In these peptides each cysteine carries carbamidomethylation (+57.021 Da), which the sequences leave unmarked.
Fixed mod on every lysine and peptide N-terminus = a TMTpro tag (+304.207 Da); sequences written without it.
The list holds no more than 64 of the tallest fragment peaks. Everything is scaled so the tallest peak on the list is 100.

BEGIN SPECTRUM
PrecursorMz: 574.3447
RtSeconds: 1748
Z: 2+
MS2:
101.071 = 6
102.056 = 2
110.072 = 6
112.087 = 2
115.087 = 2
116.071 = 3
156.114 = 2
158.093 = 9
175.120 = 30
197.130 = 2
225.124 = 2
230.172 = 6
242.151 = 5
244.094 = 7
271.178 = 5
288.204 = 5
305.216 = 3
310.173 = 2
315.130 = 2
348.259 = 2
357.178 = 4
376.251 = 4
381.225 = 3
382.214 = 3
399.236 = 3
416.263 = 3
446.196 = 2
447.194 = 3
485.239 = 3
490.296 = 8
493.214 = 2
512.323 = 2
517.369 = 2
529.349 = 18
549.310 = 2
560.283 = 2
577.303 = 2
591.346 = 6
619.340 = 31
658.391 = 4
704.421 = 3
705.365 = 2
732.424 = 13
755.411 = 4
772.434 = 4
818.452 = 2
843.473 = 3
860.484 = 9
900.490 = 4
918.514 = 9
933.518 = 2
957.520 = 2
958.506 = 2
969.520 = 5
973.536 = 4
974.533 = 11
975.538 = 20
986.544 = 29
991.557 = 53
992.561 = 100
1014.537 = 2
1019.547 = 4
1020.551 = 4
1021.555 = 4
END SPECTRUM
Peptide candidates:
* ANELQLR (near certain, 99%)
Mods: only the fixed ones | Monoisotopic mass: 1146.6682 Da | Precursor error: +5.8 ppm | Bonds covered: 6 of 6 | Species: Mus musculus | Measured neutral mass: 1146.675 Da | Order not fixed by the main ion series: none
What each peak is: y1 175.120; y2 288.204; y3 416.263; y4 529.349; y5 658.391; y6 772.434; b1 376.251; b2 490.296; b3 619.340; b4 732.424; b5 860.484; y1-NH3 158.093; y2-NH3 271.178; y3-NH3 399.236; y4-NH3 512.323; y6-NH3 755.411; a1 348.259; a3 591.346; internal NEL 357.178; internal NELQ 485.239; immonium Q 101.071; immonium E 102.056; immonium R-NH3 112.087; intact tag 305.216

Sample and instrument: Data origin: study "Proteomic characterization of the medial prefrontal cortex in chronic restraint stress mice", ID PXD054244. The sample derives from Mus musculus. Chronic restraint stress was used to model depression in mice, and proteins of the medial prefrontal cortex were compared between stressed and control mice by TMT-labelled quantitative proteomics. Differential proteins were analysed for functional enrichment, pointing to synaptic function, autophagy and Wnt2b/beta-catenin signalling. Experimental condition: material: medial prefrontal cortex. Proteins were subjected to digestion with trypsin. The data come from Orbitrap Fusion Lumos.